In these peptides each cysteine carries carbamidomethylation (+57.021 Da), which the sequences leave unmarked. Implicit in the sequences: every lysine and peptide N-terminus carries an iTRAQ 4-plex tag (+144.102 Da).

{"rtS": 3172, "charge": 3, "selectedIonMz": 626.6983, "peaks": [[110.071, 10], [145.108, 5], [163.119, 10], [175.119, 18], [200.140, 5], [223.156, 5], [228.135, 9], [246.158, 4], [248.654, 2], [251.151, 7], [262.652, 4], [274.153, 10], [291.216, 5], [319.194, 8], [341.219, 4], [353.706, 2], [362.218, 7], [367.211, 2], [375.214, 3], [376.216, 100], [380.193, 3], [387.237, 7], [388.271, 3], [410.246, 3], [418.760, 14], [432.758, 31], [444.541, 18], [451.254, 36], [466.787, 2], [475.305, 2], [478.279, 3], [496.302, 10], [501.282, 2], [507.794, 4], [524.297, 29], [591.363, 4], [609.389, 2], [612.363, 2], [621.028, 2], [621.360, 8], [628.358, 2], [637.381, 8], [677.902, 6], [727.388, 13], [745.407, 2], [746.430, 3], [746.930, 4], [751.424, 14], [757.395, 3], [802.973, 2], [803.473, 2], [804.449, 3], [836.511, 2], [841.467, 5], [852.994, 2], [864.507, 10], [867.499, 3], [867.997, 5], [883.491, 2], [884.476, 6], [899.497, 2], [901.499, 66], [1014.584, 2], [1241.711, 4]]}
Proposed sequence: ELHINLIPNKQDR - 0.99
Modified residues: only the fixed ones
Formula: C77[13C]6H140N24[15N]2O23
Mass error: +0.2 ppm
Matched intensity: 82%
Backbone bonds with an ion: 9 of 12
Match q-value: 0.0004
From protein: Heat shock protein HSP 90-alpha (HSP90AA1, P07900)
Protein positions: 75-87
Residues the ladder does not order: N9-D12
Fragment annotation:
mz,ion
110.071,H immonium
145.108,whole tag
175.119,y_1
200.140,internal-IN-CO
223.156,internal-LH-CO
228.135,internal-IN
246.158,a_1
251.151,internal-LH
262.652,b_3++
274.153,b_1
319.194,b_4++
341.219,internal-INL
367.211,b_5-H2O++
376.216,b_5++
387.237,b_2
432.758,b_6++
451.254,y_6++
478.279,internal-LHIN
496.302,a_3
507.794,y_7++
524.297,b_3
609.389,a_4
612.363,internal-PNKQ
621.028,parent-NH3+++
621.360,y_9++
637.381,b_4
677.902,y_10++
727.388,internal-PNKQD
746.430,y_11++
746.930,y_11++ M+1
751.424,b_5
802.973,y_12++
803.473,y_12++ M+1
804.449,y_5
836.511,a_6
864.507,b_6
883.491,y_6-H2O
884.476,y_6-NH3
901.499,y_6
1014.584,y_7
1241.711,y_9

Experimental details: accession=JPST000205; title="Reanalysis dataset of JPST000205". organism=Homo sapiens. The protease used was trypsin. Spectra from LTQ Orbitrap Velos.